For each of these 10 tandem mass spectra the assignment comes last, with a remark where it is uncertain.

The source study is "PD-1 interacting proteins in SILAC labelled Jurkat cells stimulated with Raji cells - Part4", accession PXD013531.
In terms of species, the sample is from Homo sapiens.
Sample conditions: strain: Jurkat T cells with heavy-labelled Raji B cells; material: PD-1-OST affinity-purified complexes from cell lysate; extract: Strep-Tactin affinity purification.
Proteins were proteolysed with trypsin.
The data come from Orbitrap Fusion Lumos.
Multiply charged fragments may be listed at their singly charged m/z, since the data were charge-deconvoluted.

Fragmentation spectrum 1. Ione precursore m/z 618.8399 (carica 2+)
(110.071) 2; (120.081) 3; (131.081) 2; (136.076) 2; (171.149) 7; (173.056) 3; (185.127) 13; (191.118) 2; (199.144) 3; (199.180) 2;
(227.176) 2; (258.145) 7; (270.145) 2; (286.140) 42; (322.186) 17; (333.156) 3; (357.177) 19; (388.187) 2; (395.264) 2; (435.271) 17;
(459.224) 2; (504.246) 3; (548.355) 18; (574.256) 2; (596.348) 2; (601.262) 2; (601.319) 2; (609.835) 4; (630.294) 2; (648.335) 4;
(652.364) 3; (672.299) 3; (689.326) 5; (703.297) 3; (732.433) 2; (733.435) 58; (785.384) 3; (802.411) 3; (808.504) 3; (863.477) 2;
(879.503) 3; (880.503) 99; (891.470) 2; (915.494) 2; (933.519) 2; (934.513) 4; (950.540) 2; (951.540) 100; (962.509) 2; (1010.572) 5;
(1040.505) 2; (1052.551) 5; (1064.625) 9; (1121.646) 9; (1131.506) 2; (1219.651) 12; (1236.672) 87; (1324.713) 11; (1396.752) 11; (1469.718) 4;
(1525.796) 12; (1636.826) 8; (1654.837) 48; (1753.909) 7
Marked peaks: 185.127 is y1 +R[Label:13C(6)15N(4)], 322.186 is y2 +H, 435.271 is y3 +I, 548.355 is y4 +L, 733.435 is y6 +NA, 880.503 is y7 +F, 951.540 is y8 +A, 1064.625 is y9 +L, 1121.646 is y10 +G, 173.056 is b2 +DG, 286.140 is b3 +L, 357.177 is b4 +A, 504.246 is b5 +F, 689.326 is b7 +NA, 802.411 is b8 +L, 915.494 is b9 +I, 1052.551 is b10 +H, 863.477 is y7-NH3, 934.513 is y8-NH3, 601.262 is b6-NH3, 672.299 is b7-NH3, 785.384 is b8-NH3, 258.145 is a3, 609.835 is precursor-H2O^2, 1236.672 is precursor, 199.180 is int. LI-CO, 227.176 is int. LI, 333.156 is int. AFN, 110.071 is imm H, 120.081 is imm F
Putative peptide: DGLAFNALIHR[Label:13C(6)15N(4)]
Chance of being right: 0.99

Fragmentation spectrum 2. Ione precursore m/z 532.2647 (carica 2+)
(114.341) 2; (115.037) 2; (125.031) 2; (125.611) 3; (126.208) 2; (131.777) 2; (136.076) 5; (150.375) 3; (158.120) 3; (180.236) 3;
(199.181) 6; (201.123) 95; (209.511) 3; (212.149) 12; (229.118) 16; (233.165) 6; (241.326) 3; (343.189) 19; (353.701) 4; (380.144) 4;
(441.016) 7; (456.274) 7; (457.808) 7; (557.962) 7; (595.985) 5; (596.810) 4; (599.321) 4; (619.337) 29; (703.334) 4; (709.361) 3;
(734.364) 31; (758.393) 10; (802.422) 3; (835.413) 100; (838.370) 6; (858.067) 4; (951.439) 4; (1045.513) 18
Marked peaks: none made
Putative peptide: none found

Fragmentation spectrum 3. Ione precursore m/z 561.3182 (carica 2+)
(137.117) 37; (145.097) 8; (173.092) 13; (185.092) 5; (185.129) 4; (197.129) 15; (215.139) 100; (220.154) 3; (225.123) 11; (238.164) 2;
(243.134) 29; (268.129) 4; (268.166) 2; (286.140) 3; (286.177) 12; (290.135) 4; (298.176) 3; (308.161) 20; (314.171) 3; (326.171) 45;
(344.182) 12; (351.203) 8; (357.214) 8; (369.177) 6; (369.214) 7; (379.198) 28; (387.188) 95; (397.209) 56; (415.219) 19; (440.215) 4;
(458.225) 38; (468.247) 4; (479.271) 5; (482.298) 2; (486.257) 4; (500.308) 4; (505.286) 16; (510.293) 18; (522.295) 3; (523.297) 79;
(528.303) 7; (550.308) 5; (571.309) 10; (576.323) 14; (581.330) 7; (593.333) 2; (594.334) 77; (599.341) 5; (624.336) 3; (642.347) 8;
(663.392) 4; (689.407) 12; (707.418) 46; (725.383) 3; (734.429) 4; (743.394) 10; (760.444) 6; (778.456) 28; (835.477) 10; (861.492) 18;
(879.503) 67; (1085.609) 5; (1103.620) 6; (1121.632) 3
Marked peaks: none made
Putative peptide: unknown

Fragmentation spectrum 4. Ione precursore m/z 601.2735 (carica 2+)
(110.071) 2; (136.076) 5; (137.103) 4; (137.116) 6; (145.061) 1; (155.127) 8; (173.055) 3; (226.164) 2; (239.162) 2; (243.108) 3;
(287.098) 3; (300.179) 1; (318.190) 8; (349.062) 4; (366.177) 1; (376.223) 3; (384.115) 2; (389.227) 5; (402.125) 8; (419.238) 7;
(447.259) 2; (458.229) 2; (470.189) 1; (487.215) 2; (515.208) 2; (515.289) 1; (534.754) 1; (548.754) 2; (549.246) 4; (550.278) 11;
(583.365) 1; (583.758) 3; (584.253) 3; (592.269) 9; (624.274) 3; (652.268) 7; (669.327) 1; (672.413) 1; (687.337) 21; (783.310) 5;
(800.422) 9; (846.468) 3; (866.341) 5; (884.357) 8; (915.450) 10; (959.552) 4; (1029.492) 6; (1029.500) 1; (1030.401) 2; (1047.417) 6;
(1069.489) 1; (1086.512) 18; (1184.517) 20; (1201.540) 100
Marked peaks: 155.127 is y1 +K[Label:13C(6)15N(2)], 318.190 is y2 +Y, 419.238 is y3 +T, 550.278 is y4 +M, 687.337 is y5 +H, 800.422 is y6 +L, 915.450 is y7 +D, 458.229 is y7^2, 1029.492 is y8 +N, 1086.512 is y9 +G, 173.055 is b2 +DG, 287.098 is b3 +N, 402.125 is b4 +D, 515.208 is b5 +L, 652.268 is b6 +H, 783.310 is b7 +M, 884.357 is b8 +T, 1047.417 is b9 +Y, 137.116 is y1-H2O, 300.179 is y2-H2O, 669.327 is y5-H2O, 1069.489 is y9-NH3, 534.754 is y9-H2O^2, 384.115 is b4-H2O, 866.341 is b8-H2O, 1030.401 is b9-NH3, 145.061 is a2, 487.215 is a5, 624.274 is a6, 592.269 is precursor-H2O^2, 1201.540 is precursor, 366.177 is int. DLH, 110.071 is imm H, 136.076 is imm Y
Putative peptide: DGNDLHMTYK[Label:13C(6)15N(2)]
Chance of being right: 0.99

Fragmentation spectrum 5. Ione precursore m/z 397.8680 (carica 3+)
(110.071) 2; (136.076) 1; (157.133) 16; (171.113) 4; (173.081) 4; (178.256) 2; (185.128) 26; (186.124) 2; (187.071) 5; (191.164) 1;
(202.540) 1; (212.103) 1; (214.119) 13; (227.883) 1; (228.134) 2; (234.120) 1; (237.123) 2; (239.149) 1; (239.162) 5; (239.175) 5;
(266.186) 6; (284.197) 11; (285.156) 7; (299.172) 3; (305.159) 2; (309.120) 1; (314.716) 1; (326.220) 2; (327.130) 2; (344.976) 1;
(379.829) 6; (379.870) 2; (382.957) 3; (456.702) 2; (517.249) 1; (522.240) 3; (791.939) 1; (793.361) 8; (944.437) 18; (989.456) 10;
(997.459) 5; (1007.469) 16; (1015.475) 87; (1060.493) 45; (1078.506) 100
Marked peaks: none made
Putative peptide: unidentified

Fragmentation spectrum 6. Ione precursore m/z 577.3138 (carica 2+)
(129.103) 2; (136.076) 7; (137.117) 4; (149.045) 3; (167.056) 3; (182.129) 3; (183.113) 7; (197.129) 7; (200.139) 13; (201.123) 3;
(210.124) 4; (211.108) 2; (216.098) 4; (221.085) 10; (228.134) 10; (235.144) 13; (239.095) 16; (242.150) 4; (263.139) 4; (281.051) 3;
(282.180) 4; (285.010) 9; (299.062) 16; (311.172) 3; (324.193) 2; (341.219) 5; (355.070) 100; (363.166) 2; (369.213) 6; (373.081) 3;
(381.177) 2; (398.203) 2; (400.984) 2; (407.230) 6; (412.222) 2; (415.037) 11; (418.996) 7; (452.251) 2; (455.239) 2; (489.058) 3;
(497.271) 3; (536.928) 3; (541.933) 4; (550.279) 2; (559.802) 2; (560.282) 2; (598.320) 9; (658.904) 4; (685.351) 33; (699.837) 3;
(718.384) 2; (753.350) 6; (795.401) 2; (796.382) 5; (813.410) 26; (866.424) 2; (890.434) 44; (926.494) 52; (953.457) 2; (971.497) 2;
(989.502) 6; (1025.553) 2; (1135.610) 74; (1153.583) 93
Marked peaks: 282.180 is y2 +PR[Label:13C(6)15N(4)], 369.213 is y3 +S, 497.271 is y4 +Q, 598.320 is y5 +T, 685.351 is y6 +S, 813.410 is y7 +Q, 926.494 is y8 +L, 1025.553 is y9 +V, 228.134 is b2 +QV, 341.219 is b3 +L, 795.401 is y7-H2O, 796.382 is y7-NH3, 398.203 is y7-H2O^2, 455.239 is y8-NH3^2, 210.124 is b2-H2O, 211.108 is b2-NH3, 324.193 is b3-NH3, 452.251 is b4-NH3, 200.139 is a2
Putative peptide: QVLQSTQSPR[Label:13C(6)15N(4)]
Chance of being right: 0.99

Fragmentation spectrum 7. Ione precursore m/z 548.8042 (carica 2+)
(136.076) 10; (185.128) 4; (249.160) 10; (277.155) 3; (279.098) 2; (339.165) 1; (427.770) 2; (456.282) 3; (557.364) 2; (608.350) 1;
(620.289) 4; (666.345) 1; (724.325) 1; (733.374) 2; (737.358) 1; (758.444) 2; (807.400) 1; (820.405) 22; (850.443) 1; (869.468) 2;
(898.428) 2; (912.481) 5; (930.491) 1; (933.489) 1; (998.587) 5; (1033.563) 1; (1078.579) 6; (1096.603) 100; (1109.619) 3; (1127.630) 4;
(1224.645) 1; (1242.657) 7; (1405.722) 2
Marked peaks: 185.128 is y1 +R[Label:13C(6)15N(4)], 758.444 is y6, 930.491 is y8 +GD, 339.165 is b3 +R[Label:13C(6)15N(4)]GD, 912.481 is b8, 1096.603 is precursor
Putative peptide: R[Label:13C(6)15N(4)]GDIVFVDR[Label:13C(6)15N(4)]
Chance of being right: 0.35
Other contenders: another sequence or form, 0.65

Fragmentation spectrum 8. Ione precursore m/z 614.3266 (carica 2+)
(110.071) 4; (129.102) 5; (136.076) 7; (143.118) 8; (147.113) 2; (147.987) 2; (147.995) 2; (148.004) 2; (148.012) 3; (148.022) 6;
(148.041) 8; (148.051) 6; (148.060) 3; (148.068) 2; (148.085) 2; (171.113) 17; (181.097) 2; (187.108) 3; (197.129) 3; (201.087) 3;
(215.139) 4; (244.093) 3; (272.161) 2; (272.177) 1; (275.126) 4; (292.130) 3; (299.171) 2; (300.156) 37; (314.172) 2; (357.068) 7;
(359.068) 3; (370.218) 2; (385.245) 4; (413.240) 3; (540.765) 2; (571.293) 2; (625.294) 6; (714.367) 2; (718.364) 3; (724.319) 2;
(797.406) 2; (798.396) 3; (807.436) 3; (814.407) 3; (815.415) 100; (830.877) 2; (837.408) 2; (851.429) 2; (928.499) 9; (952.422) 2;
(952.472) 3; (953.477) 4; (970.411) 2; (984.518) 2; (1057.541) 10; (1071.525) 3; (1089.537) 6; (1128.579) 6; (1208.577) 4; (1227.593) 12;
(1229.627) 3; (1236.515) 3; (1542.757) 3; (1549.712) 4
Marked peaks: 370.218 is y3 +TNK[Label:13C(6)15N(2)], 571.293 is y5 +NS, 718.364 is y6 +F, 815.415 is y7 +P, 928.499 is y8 +I, 1057.541 is y9 +E, 1128.579 is y10 +A, 171.113 is b2 +VA, 300.156 is b3 +E, 413.240 is b4 +I, 797.406 is y7-H2O, 798.396 is y7-NH3, 143.118 is a2, 272.161 is a3, 385.245 is a4, 201.087 is int. AE, 314.172 is int. AEI
Putative peptide: VAEIPFNSTNK[Label:13C(6)15N(2)]
Chance of being right: 0.99

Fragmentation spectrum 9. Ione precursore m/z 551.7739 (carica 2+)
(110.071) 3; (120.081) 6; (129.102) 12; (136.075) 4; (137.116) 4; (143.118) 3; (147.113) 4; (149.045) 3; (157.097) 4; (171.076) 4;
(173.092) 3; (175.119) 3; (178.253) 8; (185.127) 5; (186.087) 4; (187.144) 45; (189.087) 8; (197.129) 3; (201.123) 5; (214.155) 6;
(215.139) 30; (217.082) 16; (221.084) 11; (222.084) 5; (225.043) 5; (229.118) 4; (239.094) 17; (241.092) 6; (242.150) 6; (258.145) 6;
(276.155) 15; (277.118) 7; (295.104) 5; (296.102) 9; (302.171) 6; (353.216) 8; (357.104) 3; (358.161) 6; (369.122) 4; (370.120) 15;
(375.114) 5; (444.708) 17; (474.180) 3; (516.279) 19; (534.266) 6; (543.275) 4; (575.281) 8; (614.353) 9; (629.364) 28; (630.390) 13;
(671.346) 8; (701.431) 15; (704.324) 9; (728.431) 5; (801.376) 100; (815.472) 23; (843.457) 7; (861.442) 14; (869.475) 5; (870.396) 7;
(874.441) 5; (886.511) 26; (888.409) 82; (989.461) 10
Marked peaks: 185.127 is y1 +R[Label:13C(6)15N(4)], 353.216 is y3 +PA, 516.279 is y4 +Y, 629.364 is y5 +I, 728.431 is y6 +V, 843.457 is y7 +D, 375.114 is b4, 474.180 is b5 +V, 357.104 is b4-H2O, 136.075 is imm Y
Putative peptide: DGSDVIYPAR[Label:13C(6)15N(4)]
Chance of being right: 0.90

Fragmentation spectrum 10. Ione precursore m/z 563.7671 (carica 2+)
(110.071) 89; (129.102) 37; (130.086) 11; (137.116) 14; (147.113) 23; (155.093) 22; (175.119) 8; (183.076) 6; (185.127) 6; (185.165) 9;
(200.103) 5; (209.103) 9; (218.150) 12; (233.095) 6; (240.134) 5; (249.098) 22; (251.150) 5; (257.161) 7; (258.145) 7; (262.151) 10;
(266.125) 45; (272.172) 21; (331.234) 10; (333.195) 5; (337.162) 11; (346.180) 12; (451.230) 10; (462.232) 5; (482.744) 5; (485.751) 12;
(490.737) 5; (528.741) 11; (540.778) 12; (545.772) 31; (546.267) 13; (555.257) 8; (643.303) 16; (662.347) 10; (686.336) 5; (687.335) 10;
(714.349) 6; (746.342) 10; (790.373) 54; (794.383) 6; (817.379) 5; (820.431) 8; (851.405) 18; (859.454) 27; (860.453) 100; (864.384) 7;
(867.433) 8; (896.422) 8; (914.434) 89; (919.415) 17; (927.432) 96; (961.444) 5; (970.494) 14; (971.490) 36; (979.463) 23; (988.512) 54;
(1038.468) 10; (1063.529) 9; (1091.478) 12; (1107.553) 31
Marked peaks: 185.127 is y1 +R[Label:13C(6)15N(4)], 643.303 is y5, 790.373 is y6 +F, 927.432 is y7 +H, 200.103 is b2 +AQ, 337.162 is b3 +H, 1038.468 is y8-NH3, 183.076 is b2-NH3, 555.257 is precursor-NH3^2, 110.071 is imm H
Putative peptide: AQHFQENSR[Label:13C(6)15N(4)]
Chance of being right: 0.98